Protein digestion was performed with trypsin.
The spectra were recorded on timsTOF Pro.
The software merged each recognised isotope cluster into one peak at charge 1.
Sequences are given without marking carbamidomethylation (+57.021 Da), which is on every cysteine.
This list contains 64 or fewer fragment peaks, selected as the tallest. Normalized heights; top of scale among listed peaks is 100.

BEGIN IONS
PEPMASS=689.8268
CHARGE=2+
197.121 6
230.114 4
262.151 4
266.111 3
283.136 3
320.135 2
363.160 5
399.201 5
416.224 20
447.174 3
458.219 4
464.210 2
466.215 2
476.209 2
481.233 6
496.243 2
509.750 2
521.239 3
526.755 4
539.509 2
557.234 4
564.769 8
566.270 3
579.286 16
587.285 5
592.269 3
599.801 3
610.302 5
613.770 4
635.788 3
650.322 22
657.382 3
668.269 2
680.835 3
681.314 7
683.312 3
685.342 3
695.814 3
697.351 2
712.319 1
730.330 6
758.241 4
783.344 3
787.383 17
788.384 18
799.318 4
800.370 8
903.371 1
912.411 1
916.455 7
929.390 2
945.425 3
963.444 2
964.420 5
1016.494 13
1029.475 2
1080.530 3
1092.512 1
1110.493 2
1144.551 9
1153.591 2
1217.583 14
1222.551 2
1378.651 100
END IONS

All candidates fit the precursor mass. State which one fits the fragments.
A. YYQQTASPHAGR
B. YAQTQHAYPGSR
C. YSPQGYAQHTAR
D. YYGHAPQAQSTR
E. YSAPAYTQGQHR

Pick B, YAQTQHAYPGSR. Matched b and y ions by option: 0 for A, 13 for B, 1 for C, 0 for D and 0 for E.

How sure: very strong, 99%
Peak annotations: y2 (262.15), y4 (416.22), y5 (579.29), y6 (650.32), y7 (787.38), y8^2 (458.22), y9 (1016.49), y10 (1144.55), b3 (363.16), b4 (464.21), b5 (592.27), b7 (800.37), b8 (963.44), y4-17 (399.20), b6-17 (712.32), b7-17 (783.34), b8-18 (945.43), precursor-18^2 (680.84), precursor-17^2 (681.31), precursor (1378.65)